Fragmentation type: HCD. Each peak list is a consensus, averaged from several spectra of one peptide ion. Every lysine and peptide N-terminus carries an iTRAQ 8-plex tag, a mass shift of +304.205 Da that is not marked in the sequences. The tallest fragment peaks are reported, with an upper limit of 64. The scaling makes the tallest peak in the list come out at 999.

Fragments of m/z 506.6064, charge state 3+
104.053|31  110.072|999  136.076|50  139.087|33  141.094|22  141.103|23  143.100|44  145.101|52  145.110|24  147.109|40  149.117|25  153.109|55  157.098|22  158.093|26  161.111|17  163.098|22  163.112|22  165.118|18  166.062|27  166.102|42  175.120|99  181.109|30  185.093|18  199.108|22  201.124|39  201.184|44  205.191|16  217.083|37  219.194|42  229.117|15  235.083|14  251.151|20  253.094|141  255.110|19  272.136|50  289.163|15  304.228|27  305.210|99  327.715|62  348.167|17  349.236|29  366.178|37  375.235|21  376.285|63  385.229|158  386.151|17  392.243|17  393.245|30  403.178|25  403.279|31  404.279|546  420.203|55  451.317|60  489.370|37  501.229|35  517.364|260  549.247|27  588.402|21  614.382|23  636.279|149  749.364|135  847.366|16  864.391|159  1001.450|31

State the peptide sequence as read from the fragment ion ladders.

The neutral mass of the precursor (m/z 506.6064, 3+) is 1516.797 Da.

y ladder, starting at 19.018 for water plus a proton, read from the C-terminus:
y1 175.120: +156.102 = R
y2 289.163: +114.043 = N
y3 420.203: +131.040 = M
y4 549.247: +129.044 = E
y5 636.279: +87.032 = S
y6 749.364: +113.085 = L/I
y7 864.391: +115.027 = D
y8 1001.450: +137.059 = H
Last y ion to whole peptide (MH+): 516.35 = maybe L/I + V, after taking off the terminal +304.21; order not shown

b ladder as read from the N-terminus, with a proton (1.007) as the base:
b1 404.279: +403.272 = V with the terminal +304.21
b2 517.364: +113.085 = L/I

The sequence assigned to this spectrum is VIHDISEMNR, and its computed mass is 1516.797 Da. Note that the steps do not separate L from I.

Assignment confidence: confident
Annotation:
- y1 +R, 175.120
- y2 +N, 289.163
- y3 +M, 420.203
- y4 +E, 549.247
- y5 +S, 636.279
- y6 +I, 749.364
- y7 +D, 864.391
- y8 +H, 1001.450
- y8^2, 501.229
- b1 +V, 404.279
- b2 +I, 517.364
- b3^2 +H, 327.715
- b4^2 +D, 385.229
- y1-17, 158.093
- y2-17, 272.136
- y3-17, 403.178
- y6-18^2, 366.178
- y7-17, 847.366
- a1, 376.285
- a2, 489.370
- internal IS, 201.124
- internal SE, 217.083
- internal DI, 229.117
- internal IH, 251.151
- internal HD, 253.094
- imm(M), 104.053
- imm(H), 110.072
- whole tag, 305.210